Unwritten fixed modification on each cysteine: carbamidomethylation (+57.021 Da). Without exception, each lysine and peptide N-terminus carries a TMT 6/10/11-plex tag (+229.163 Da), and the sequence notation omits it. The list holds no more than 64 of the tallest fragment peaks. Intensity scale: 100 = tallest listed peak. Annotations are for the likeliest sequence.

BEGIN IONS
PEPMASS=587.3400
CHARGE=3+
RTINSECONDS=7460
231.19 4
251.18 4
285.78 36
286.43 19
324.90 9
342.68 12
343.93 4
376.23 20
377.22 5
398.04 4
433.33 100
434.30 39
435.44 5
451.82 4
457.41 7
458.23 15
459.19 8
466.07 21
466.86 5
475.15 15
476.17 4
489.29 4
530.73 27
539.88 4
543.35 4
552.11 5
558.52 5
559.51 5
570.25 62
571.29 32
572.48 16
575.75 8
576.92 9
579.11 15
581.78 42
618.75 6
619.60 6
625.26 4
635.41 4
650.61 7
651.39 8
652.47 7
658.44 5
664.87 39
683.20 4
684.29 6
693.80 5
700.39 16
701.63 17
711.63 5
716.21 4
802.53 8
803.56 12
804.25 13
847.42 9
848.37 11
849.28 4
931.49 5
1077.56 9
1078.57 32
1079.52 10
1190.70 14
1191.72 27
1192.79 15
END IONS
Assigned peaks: 376.23 (y1) | 433.33 (y2) | 570.25 (y3) | 285.78 (y3²⁺) | 342.68 (y4²⁺) | 457.41 (y6²⁺) | 530.73 (y7²⁺) | 458.23 (b2) | 700.39 (b4) | 847.42 (b5) | 475.15 (b6²⁺) | 1077.56 (b7) | 1190.70 (b8) | 931.49 (b6-NH3) | 377.22 (y1 M+1) | 434.30 (y2 M+1)
Rank 1: LDQ(deam)LFTELHGK
Probability: 0.75
Measured neutral mass: 1758.998 Da

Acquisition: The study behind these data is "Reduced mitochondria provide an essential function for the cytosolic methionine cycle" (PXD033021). In terms of species, the sample is from Paratrimastix pyriformis. Experimental condition: material: cells; tmt channels: differential centrifugation subcellular fractions (LOPIT). Digest: trypsin. The spectra come from Orbitrap Fusion, and fragmentation was by CID. Fragment tolerance: 0.5 m/z.